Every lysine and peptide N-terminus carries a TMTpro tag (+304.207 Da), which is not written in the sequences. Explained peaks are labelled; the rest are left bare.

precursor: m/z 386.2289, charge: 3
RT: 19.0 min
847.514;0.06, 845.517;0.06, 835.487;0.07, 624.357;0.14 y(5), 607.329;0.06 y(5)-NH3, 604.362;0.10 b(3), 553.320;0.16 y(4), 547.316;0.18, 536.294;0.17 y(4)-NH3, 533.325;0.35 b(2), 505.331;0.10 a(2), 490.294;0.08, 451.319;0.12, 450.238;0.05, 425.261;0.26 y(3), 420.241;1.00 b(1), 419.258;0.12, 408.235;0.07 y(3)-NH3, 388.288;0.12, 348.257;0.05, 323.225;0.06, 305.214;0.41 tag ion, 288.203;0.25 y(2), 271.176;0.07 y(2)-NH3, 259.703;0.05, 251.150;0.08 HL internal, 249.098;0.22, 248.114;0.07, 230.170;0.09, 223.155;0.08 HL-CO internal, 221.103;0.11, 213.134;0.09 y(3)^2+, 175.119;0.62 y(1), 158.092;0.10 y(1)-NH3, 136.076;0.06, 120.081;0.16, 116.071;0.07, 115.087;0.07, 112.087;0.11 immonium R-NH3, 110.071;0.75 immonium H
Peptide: DLAQHLR - almost certain
Modifications: only the fixed ones
Elemental formula: C44[13C]7H86N14[15N]2O14
Calculated monoisotopic mass: 1155.6685 Da
Precursor error: -3.1 ppm
Explained intensity: 73%
Backbone bonds with an ion: 6 of 6
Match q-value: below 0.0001
Species: Homo sapiens

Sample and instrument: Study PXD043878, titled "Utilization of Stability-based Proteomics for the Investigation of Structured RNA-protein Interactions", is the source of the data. The sample was sourced from Homo sapiens. Sample conditions: strain: LNCaP; material: nuclear lysate. The digesting enzyme was trypsin. Data were collected with HCD fragmentation on Orbitrap Exploris 480.